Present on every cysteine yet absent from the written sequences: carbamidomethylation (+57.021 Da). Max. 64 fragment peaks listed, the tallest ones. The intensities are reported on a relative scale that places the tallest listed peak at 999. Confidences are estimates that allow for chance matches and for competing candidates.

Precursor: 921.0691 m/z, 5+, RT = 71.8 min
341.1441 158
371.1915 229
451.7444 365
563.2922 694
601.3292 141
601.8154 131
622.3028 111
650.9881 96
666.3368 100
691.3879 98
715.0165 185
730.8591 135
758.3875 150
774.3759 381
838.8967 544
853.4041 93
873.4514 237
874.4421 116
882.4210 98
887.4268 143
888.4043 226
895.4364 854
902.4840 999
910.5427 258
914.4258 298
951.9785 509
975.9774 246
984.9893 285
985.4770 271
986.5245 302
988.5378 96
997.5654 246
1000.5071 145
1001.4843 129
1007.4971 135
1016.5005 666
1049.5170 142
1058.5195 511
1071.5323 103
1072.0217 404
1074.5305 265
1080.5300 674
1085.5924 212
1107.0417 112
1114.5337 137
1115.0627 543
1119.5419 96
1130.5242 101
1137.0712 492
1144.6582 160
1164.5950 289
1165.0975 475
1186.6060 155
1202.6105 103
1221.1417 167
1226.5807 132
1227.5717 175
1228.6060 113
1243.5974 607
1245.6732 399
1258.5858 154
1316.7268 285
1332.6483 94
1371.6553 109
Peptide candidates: {"MLQEKQELNEPPKQSTSFLVLQEILESEEKGDPNKPSGFR as its M+1 isotope": "90%"}
PTMs: none; Calculated monoisotopic mass: 4599.3167 Da; Share of listed intensity explained: 70%; Bonds covered: 21 of 39; Protein: PDZ and LIM domain protein 1 (PDLIM1, O00151); Residues: 199-238
Identified fragments: 341.1441 int NEP; 371.1915 int LQE; 451.7444 y8++; 563.2922 y5+; 601.8154 y11++; 622.3028 b10++; 666.3368 y12++; 691.3879 y6+; 730.8591 y13++; 758.3875 b6+; 774.3759 y14++; 838.8967 y15++; 887.4268 b7+; 895.4364 y16++; 902.4840 y8+; 951.9785 y17++; 975.9774 b17-H2O++; 984.9893 b17++; 1000.5071 b8+; 1007.4971 y18-H2O++; 1016.5005 y18++; 1049.5170 b18-H2O++; 1058.5195 b18++; 1071.5323 y19-H2O++; 1072.0217 y19-NH3++; 1074.5305 y10+; 1080.5300 y19++; 1115.0627 b19++; 1137.0712 y20++; 1164.5950 b20++; 1165.0975 b20++ isotope; 1186.6060 y21++; 1221.1417 b21++; 1226.5807 b10-NH3+; 1243.5974 b10+

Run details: The sample derives from Homo sapiens. Leukocyte subsets isolated from blood by positive magnetic enrichment of CD14, CD4, CD8, CD19 and CD56; quantitative proteome analysis by LC-MS/MS on a Q Exactive. The sample was digested using trypsin. Which fragmentation method? HCD.